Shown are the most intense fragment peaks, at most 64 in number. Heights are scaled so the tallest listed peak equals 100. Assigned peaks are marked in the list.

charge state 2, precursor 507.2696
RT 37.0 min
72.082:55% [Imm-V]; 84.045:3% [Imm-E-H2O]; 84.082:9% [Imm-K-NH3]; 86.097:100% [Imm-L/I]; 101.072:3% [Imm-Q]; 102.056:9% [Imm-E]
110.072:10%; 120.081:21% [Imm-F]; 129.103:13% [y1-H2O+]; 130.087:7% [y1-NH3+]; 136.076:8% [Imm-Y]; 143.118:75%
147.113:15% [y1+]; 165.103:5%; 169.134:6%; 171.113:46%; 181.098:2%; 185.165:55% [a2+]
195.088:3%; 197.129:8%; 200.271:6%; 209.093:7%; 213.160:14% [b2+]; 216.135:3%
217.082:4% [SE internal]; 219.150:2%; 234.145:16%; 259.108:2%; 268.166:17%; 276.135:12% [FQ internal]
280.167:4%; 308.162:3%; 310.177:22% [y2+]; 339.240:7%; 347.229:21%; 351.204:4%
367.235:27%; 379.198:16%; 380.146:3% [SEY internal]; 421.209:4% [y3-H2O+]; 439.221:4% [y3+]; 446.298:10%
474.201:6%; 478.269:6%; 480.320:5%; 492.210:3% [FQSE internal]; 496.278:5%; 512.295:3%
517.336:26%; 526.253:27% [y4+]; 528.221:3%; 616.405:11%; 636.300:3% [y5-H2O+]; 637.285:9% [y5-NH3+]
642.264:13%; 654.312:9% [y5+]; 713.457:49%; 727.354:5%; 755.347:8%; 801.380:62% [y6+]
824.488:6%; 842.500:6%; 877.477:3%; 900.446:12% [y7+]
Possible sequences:
1. IVFQSEYK: secure, 99%
PTMs: none
Molecular formula: C48H72N10O14
Explained intensity: 52%
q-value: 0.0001
Precursor neutral mass: 1012.525 Da
Likely co-fragmented peptide: AVEPVAVISK (2+, m/z 506.81): b2+ 171.113, y2+ 234.145, y3+ 347.229, y4+ 446.298, b5+ 496.278, y5+ 517.336, y6+ 616.405, y7+ 713.457, y8+ 842.500

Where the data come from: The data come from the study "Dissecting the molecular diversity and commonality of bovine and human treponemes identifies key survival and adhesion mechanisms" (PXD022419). Conditions of this sample: organism: Treponema phagedenis; material: cell pellet. Proteins were subjected to digestion with trypsin. MS instrument: Q Exactive.